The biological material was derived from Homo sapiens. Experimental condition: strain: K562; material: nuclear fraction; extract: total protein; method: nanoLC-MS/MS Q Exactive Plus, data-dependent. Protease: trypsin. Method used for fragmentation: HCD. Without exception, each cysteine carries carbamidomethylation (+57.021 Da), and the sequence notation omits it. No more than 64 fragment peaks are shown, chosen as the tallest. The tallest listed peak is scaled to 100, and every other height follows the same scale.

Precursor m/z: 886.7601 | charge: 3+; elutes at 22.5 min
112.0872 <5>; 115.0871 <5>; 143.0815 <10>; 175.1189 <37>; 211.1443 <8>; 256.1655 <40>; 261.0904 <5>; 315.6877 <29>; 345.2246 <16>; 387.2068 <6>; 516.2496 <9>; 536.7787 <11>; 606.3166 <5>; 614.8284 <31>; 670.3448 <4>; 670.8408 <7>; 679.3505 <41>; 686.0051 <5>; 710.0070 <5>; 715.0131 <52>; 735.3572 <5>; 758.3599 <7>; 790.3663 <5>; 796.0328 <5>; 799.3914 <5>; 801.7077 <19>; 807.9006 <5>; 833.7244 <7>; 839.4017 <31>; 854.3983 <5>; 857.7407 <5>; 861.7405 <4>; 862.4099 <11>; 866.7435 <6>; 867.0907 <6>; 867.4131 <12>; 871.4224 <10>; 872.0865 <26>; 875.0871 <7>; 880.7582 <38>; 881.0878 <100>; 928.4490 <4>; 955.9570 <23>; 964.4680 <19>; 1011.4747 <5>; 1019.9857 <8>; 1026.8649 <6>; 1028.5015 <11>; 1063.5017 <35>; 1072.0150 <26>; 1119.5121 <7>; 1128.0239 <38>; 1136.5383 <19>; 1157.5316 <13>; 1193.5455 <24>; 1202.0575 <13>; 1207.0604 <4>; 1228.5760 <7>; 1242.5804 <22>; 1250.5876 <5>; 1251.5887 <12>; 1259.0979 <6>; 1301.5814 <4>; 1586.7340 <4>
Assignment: AALMESQGQQQEERGQQEREVAR
ID confidence: 0.99
Modifications: none
Calculated monoisotopic mass: 2657.2576 Da
Precursor mass error: +0.3 ppm
Intensity explained: 75%
From protein: Nuclear mitotic apparatus protein 1 (NUMA1, Q14980)
Protein positions: 986-1008
Organism: Homo sapiens
Measured neutral mass: 2657.258 Da
Residues the ladder does not order: G8-Q10, Q11-E12, G15-E18, R19-E20
Assignments: {"R-NH3 immonium": 112.0872, "a2": 115.0871, "b2": 143.0815, "y1": 175.1189, "b3": 256.1655, "internal ME": 261.0904, "y5++": 315.6877, "y3": 345.2246, "b4": 387.2068, "b5": 516.2496, "y9++": 536.7787, "y10-NH3++": 606.3166, "y10++": 614.8284, "y11-H2O++": 670.3448, "y11-NH3++": 670.8408, "y11++": 679.3505, "y12-NH3++": 735.3572, "y13-NH3++": 799.3914, "y20+++": 801.7077, "y13++": 807.9006, "y21+++": 839.4017, "parent-H2O+++": 880.7582, "parent-NH3+++": 881.0878, "y16-NH3++": 955.9570, "y16++": 964.4680, "y17-NH3++": 1019.9857, "y17++": 1028.5015, "y18-NH3++": 1063.5017, "y18++": 1072.0150, "y19-NH3++": 1128.0239, "y19++": 1136.5383, "b20++": 1157.5316, "y20-NH3++": 1193.5455, "y20++": 1202.0575, "b21++": 1207.0604, "b22++": 1242.5804, "b12": 1301.5814, "b14": 1586.7340}